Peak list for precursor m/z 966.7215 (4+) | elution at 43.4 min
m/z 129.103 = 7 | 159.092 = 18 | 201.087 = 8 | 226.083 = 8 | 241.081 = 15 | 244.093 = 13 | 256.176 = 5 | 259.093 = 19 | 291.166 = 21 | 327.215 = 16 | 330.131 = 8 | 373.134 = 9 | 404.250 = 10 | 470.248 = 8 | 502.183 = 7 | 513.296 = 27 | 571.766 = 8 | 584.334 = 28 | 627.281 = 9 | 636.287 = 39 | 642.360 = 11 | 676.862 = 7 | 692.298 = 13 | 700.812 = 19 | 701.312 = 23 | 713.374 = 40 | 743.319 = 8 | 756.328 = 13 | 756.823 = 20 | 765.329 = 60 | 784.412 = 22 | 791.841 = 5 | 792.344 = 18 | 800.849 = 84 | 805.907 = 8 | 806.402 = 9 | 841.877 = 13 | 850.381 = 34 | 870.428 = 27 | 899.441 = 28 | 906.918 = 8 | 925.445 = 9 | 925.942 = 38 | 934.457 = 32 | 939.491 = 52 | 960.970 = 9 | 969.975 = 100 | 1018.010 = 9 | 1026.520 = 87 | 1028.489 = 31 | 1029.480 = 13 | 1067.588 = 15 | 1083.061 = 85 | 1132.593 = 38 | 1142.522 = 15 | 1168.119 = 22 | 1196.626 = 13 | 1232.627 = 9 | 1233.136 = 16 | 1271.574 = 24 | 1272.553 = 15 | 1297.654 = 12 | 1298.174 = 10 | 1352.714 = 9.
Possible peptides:
- RVAWAEADENEEEAVILAQEEEGVEKPAETHLSGK [high, 99%]
Modified residues: none; Backbone bonds with an ion: 26 of 34; Protein: DDRGK domain-containing protein 1 (DDRGK1, Q96HY6); Residues: 82-116
Peak annotations:
* 969.975 = y18^2
* 1026.520 = y19^2
* 1083.061 = y20^2
* 800.849 = b14^2
* 765.329 = b13^2
* 939.491 = y9
* 713.374 = b6
* 636.287 = b11^2
* 925.942 = y17-17^2
* 1132.593 = y21^2
* 850.381 = b15^2
* 934.457 = y17^2
* 1028.489 = b9
* 899.441 = b8
* 584.334 = b5
* 870.428 = y16^2
* 513.296 = b4
* 1271.574 = b11
* 701.312 = b12^2 iso1
* 1168.119 = y22^2
* 784.412 = b7
* 291.166 = y3
* 756.823 = b13-17^2
* 259.093 = int. EE
* 700.812 = b12^2
* 159.092 = immonium W
* 327.215 = b3
* 1233.136 = y23^2 iso1
* 1067.588 = y10
* 241.081 = int. EE-18
* 1142.522 = b10
* 692.298 = b12-17^2
* 1196.626 = y11
* 756.328 = b13-18^2
* 244.093 = int. EN
* 841.877 = b15-17^2
* 642.360 = y6
* 404.250 = y4
* 806.402 = y15^2 iso1
* 373.134 = int. ENE
* 1018.010 = y19-17^2
* 1232.627 = y23^2
* 627.281 = b11-18^2
* 1352.714 = y13
* 960.970 = y18-18^2
* 925.445 = y17-18^2
* 330.131 = int. EEA
* 805.907 = y15^2
* 226.083 = int. EN-18
* 906.918 = b16^2
* 571.766 = b10^2
* 470.248 = y9^2
* 201.087 = int. AE
* 676.862 = y13^2
* 129.103 = y1-18
* 256.176 = b2
* 791.841 = b14-18^2

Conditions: Species sampled: Homo sapiens. How were the ions fragmented? By HCD.